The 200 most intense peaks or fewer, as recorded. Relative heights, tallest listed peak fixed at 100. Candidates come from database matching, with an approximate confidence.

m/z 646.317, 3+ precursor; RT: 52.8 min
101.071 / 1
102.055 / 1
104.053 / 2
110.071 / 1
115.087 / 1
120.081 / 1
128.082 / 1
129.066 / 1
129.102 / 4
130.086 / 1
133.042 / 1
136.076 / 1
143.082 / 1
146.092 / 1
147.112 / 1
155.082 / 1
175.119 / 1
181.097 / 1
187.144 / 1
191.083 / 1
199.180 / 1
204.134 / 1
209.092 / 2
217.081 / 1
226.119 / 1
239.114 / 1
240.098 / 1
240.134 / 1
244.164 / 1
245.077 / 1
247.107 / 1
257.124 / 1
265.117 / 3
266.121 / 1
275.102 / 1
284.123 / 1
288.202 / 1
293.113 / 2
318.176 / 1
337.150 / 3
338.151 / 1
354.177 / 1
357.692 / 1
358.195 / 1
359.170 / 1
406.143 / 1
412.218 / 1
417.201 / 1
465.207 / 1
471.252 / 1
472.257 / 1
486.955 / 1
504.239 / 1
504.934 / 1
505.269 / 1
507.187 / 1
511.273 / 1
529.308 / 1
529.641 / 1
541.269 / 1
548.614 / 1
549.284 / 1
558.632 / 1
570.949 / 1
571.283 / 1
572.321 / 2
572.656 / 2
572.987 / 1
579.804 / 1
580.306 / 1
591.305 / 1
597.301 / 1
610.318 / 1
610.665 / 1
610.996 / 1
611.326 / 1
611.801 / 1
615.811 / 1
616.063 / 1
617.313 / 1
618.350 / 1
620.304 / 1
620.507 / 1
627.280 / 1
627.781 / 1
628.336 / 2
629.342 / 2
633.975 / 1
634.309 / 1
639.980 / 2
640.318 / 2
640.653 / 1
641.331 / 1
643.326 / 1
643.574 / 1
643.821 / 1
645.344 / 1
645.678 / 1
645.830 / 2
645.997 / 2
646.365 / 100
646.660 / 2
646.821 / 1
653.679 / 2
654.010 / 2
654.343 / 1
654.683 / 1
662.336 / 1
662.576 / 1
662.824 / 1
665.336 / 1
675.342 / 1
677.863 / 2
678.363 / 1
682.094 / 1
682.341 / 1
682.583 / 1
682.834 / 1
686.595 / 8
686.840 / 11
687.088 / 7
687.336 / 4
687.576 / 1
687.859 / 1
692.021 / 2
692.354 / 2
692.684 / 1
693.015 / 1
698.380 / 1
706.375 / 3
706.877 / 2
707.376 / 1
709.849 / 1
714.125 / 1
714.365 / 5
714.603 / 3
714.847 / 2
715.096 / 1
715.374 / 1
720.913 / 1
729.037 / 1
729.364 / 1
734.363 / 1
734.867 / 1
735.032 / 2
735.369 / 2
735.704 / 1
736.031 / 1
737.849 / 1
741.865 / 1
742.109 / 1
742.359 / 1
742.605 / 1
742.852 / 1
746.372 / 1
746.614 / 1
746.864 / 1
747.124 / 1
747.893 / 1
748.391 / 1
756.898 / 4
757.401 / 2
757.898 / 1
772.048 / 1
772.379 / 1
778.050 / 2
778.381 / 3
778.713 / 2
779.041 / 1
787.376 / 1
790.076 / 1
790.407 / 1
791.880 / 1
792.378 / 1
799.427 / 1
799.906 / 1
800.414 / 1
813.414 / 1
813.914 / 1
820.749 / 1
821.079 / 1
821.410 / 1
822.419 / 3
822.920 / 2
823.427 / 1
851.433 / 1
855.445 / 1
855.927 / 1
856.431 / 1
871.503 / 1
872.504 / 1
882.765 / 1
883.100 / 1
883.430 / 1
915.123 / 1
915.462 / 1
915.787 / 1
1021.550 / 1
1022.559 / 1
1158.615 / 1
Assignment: AYM[Oxidation]KGPDHGIHPLAN[Deamidated]GGGK
Chance of being right: 75%
Close rivals: AYMKGP[Oxidation]DHGIHPLAN[Deamidated]GGGK [5%]
Precursor neutral mass: 1935.929 Da
Peak annotations, taking the likeliest candidate: y1-H2O at 129.102; immonium M at 104.053; y12²⁺ at 579.804; immonium H at 110.071; y4 at 318.176; immonium Y at 136.076; y8²⁺ at 357.692; y11 at 1021.550; b4-NH3²⁺ at 247.107; y12²⁺+i at 580.306; y9 at 851.433; y6 at 504.239; y1 at 147.112; y11+i at 1022.559; y11²⁺ at 511.273; y2 at 204.134; y8²⁺+i at 358.195; y1-NH3 at 130.086

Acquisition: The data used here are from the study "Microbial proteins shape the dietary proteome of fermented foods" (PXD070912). Sample conditions: material: tempeh; extract: SDS lysate, S-Trap tryptic peptides. Protein digestion was performed with trypsin. The measurements used Orbitrap Exploris 480 as the mass spectrometer and HCD for fragmentation.